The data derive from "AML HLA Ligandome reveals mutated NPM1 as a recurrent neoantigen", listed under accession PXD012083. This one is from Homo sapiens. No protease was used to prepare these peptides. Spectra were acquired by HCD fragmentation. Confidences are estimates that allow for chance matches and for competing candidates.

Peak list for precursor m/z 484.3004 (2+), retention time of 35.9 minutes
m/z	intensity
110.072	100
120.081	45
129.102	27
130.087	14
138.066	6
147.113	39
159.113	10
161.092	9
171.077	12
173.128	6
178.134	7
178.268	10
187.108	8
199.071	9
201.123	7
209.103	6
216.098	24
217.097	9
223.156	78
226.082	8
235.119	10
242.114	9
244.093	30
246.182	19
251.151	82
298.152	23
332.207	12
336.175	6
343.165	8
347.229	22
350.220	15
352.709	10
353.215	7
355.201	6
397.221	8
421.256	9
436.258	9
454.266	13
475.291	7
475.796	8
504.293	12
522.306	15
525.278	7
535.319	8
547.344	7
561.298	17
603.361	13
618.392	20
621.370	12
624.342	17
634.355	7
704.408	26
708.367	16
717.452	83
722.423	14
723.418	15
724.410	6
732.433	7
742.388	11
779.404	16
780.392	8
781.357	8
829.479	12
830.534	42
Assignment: HLVATVTVK
How sure: 0.99
Close rivals: -
Modified residues: none; Chemical formula: C44H78N12O12; Theoretical neutral mass: 966.5862 Da; Error: +0.0 ppm; Intensity explained: 59%; Source protein: Nuclear pore membrane glycoprotein 210 (NUP210, Q8TEM1); Location: 492-500; Neutral mass: 966.586 Da
Assignments: H immonium at 110.072 | y1-18 at 129.102 | y1-17 at 130.087 | y1 at 147.113 | int TV-28 at 173.128 | int TV at 201.123 | a2 at 223.156 | y2 at 246.182 | b2 at 251.151 | b3-18 at 332.207 | y3 at 347.229 | b3 at 350.220 | b7-18^2 at 352.709 | b4 at 421.256 | prec-18^2 at 475.291 | prec-18^2+i at 475.796 | b5-18 at 504.293 | b5 at 522.306 | y5 at 547.344 | b6-18 at 603.361 | b6 at 621.370 | b7-18 at 704.408 | y7 at 717.452 | b7 at 722.423 | y8 at 830.534